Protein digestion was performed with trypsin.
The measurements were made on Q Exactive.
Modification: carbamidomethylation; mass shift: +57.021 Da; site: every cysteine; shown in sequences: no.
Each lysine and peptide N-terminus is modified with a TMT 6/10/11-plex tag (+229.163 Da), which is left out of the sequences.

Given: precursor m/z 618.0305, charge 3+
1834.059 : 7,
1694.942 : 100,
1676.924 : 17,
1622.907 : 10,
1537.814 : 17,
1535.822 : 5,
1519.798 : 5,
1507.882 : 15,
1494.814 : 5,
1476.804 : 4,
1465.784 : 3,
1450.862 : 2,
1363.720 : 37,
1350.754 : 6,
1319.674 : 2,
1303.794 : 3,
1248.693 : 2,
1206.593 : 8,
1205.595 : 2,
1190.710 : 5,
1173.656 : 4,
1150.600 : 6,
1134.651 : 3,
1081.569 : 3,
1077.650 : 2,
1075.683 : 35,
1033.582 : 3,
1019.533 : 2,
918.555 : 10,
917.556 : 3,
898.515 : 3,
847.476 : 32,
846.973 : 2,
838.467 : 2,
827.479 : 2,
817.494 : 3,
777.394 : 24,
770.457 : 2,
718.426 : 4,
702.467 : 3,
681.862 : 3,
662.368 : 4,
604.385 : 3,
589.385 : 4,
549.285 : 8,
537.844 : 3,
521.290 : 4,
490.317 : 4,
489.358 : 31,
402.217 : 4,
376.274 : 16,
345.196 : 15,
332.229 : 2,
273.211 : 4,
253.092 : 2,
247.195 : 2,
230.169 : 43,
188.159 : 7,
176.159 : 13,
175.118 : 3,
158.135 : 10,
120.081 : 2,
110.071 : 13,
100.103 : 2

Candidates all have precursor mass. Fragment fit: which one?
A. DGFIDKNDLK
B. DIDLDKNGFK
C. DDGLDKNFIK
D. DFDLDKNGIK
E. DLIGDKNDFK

Option A: DGFIDKNDLK. Tally of matched b and y ions: 18 for A, 4 for B, 6 for C, 6 for D and 4 for E.

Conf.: 99%
Ions assigned:
m/z 230.169: intact tag
m/z 1363.720: b8
m/z 1075.683: y5
m/z 489.358: y2
m/z 777.394: b5
m/z 376.274: y1
m/z 1507.882: y9
m/z 345.196: b1
m/z 549.285: b3
m/z 1190.710: y6
m/z 402.217: b2
m/z 718.426: y4
m/z 662.368: b4
m/z 521.290: a3
m/z 1476.804: b9
m/z 604.385: y3
m/z 1303.794: y7
m/z 1134.651: b6
m/z 1248.693: b7
m/z 1450.862: y8
m/z 120.081: Imm-F